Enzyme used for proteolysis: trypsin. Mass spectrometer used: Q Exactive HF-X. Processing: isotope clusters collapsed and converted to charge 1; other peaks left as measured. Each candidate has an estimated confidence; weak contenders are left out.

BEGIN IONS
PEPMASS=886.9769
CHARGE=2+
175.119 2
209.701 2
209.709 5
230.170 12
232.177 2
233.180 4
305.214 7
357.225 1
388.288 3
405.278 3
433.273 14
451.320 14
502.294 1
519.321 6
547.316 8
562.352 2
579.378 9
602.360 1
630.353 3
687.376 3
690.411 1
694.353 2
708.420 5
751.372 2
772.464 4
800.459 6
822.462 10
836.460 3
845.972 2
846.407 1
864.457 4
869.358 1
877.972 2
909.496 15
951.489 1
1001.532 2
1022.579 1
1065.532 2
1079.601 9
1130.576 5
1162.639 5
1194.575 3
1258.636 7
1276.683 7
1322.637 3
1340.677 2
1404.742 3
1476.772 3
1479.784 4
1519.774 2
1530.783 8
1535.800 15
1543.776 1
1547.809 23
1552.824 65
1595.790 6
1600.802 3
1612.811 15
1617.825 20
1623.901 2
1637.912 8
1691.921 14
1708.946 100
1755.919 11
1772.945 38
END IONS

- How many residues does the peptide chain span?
  Length: 10 residues.

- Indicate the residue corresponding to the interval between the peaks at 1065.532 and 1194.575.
  The gap equals 129.043 and corresponds to glutamate (E), which has a residue mass of 129.043.

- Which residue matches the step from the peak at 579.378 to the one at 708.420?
  The difference is 129.042, which corresponds to glutamate (E), residue mass 129.043.

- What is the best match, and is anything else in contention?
  1. (+304.21)-QNM(+15.99)GISNEQK(+304.21) (confidence 99%)

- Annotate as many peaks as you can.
  305.21 → whole tag
405.28 → a1
433.27 → b1
451.32 → y1
519.32 → a2
547.32 → b2
562.35 → y2-NH3
579.38 → y2
630.35 → b3-CH4SO
687.38 → b4-CH4SO
690.41 → y3-H2O
694.35 → b3
708.42 → y3
751.37 → b4
800.46 → b5-CH4SO
822.46 → y4
836.46 → a5
864.46 → b5
877.97 → precursor-H2O(2+)
909.50 → y5
951.49 → b6
1001.53 → b7-CH4SO
1022.58 → y6
1065.53 → b7
1079.60 → y7
1130.58 → b8-CH4SO
1162.64 → y8-CH4SO
1194.58 → b8
1258.64 → b9-CH4SO
1276.68 → y9-CH4SO
1322.64 → b9
1340.68 → y9
1772.95 → precursor

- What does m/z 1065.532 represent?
  The peak at m/z 1065.532 is b7: the first 7 residues (QNMGISN), charge 1+.

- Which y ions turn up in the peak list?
  y1, y2, y3, y4, y5, y6, y7 and y9.

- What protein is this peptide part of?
  Lysophosphatidic acid phosphatase type 6 (ACP6, A0A9F2NWB8), residues 231 to 240.